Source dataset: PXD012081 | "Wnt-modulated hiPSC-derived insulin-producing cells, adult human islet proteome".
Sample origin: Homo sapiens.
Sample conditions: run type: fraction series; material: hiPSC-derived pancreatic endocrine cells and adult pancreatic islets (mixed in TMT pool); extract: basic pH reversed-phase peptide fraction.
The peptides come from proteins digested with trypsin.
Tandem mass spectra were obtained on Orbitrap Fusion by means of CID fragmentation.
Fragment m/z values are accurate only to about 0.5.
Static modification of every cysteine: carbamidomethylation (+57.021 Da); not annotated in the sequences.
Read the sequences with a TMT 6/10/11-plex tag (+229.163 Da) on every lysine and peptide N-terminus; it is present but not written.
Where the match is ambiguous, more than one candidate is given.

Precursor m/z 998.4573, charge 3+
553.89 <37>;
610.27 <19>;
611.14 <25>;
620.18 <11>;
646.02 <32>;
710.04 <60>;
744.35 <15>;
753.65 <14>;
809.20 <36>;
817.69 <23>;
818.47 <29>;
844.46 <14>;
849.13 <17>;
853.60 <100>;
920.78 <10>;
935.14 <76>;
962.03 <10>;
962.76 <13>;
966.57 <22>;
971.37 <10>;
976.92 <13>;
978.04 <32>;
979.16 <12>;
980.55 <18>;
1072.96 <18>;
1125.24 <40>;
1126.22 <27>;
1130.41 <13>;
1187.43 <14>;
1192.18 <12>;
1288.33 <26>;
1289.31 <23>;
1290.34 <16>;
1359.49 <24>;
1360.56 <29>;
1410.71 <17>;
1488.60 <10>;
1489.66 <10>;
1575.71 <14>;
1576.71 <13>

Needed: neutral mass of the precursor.
It is 2992.350 Da, since (m/z − 1.00728) × 3 gives that value.

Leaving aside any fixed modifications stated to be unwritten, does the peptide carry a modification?
No, none.

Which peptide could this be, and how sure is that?
* FPHHDNELAQSEAYFENDCWVR: very strong

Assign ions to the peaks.
553.89 b7(2+) | 610.27 b8(2+) | 611.14 b3 | 620.18 y4 | 646.02 b9(2+) | 753.65 b11(2+) or b17(3+) | 809.20 b12-18(2+) or b12-17(2+) | 817.69 b12(2+) | 849.13 y6 | 853.60 b13(2+) | 935.14 b14(2+) | 978.04 y7 | 979.16 y7 13C | 1072.96 b16(2+) | 1125.24 y8 | 1126.22 y8 13C | 1130.41 b17(2+) | 1187.43 b18(2+) | 1192.18 y19(2+) | 1288.33 y9 | 1289.31 y9 13C | 1359.49 y10 | 1360.56 b20(2+)

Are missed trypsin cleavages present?
No, none.

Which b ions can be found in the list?
b3, b7, b8, b9, b12, b13, b14, b16, b17, b18 and b20.